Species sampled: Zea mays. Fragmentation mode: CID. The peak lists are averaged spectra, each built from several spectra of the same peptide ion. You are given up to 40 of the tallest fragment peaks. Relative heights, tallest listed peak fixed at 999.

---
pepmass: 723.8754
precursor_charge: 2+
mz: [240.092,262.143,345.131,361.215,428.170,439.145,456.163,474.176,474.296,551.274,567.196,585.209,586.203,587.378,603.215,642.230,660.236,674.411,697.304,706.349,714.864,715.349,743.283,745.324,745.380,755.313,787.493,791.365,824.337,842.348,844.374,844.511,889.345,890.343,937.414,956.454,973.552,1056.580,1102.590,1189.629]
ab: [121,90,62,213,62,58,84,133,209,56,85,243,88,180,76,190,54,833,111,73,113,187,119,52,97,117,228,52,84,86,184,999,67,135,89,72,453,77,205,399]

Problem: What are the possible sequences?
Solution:
  EQSEEGLSLLVSR - 99%

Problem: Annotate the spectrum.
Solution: 240.092 b2-18, 262.143 y2, 345.131 b3, 361.215 y3, 456.163 b4-18, 474.176 b4, 474.296 y4, 585.209 b5-18, 586.203 b5-18 isotope, 587.378 y5, 603.215 b5, 642.230 b6-18, 660.236 b6, 674.411 y6, 714.864 precursor-18^2+, 715.349 precursor-17^2+, 755.313 b7-18, 787.493 y7, 842.348 b8-18, 844.511 y8, 973.552 y9, 1102.590 y10, 1189.629 y11

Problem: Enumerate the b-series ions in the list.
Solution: b3, b4, b5 and b6.

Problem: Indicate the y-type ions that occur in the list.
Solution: y2, y3, y4, y5, y6, y7, y8, y9, y10 and y11.

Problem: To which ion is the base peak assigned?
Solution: The ion y8 gives the peak at m/z 844.511; it corresponds to the last 8 residues (GLSLLVSR), charge 1+.

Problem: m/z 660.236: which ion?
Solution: m/z 660.236 is labelled b6, which refers to the first 6 residues (EQSEEG), charge 1+.